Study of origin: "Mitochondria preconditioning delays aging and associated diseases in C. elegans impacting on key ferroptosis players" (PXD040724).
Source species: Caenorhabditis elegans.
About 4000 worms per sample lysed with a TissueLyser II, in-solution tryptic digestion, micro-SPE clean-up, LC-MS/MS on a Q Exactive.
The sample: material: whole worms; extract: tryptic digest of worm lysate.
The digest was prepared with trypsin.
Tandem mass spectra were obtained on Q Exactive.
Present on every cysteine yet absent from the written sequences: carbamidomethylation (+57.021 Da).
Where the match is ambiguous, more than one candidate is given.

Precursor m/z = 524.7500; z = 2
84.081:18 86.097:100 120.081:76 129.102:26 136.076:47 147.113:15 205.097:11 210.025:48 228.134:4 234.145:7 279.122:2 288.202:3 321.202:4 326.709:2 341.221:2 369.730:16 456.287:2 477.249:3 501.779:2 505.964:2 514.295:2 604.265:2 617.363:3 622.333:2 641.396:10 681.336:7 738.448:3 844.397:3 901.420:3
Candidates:
1. FGYGFGWSK (prob. 99%)
Mods: none; Monoisotopic mass: 1047.4814 Da; Explained intensity: 51%; Backbone bonds with an ion: 6 of 8; Measured neutral mass: 1047.485 Da; Order not shown by the fragments: G4-F5, G6-W7
Peak assignments: 84.081: imm(K-NH3); 120.081: imm(F); 129.102: y1-H2O; 136.076: imm(Y); 147.113: y1; 205.097: b2; 234.145: y2; 477.249: y4; 681.336: y6; 844.397: y7; 901.420: y8